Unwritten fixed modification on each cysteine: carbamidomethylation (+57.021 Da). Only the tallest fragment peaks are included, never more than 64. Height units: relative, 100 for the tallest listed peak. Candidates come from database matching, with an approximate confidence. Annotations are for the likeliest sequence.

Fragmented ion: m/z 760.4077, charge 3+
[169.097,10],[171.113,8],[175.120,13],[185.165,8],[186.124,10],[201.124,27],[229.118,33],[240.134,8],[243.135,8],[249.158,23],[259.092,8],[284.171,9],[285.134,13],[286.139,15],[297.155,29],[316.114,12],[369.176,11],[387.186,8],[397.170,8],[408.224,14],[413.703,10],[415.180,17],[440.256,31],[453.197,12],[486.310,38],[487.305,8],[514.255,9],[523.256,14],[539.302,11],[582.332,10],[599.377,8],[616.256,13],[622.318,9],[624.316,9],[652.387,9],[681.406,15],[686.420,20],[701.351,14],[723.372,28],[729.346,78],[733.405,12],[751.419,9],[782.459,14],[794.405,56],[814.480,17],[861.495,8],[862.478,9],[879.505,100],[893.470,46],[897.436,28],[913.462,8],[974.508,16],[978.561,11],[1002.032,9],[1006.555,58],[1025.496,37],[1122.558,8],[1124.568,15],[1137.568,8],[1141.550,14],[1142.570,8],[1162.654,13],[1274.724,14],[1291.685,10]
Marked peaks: {"284.17": "y2+ +HK", "582.33": "y5+ +ANL", "681.41": "y6+ +V", "782.46": "y7+ +T", "879.51": "y8+ +P", "440.26": "y8++", "978.56": "y9+ +V", "1274.72": "y12+ +PAQ", "1002.03": "y18++", "729.35": "b6+", "861.50": "y8-H2O+", "862.48": "y8-NH3+", "249.16": "a2+", "701.35": "a6+", "297.16": "int(PAQ)", "453.20": "int(PPEE)"}
Best match: YIPPEEYLPAQVPTVANLHK
Probability: 90%
Elemental formula: C107H163N25O30
Monoisotopic mass: 2278.1998 Da
Share of listed intensity explained: 33%
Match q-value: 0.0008
Protein's organism: Drosophila melanogaster
Apparently also in the isolation window: VEEGVLVATVDNFK [z=2] - b2+ 229.12, y3+ 408.22, b4+ 415.18, y5+ 622.32, y6+ 723.37, y7+ 794.41, y8+ 893.47, y9+ 1006.56, y11+ 1162.65, y12+ 1291.69

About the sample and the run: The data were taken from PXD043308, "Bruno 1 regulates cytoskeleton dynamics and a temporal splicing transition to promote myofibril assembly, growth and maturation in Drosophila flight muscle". The sample derives from Drosophila melanogaster. Recorded for this sample: material: flight muscle. Digestion of the proteins employed trypsin. Mass spectrometer: Q Exactive HF. Fragmentation method: HCD.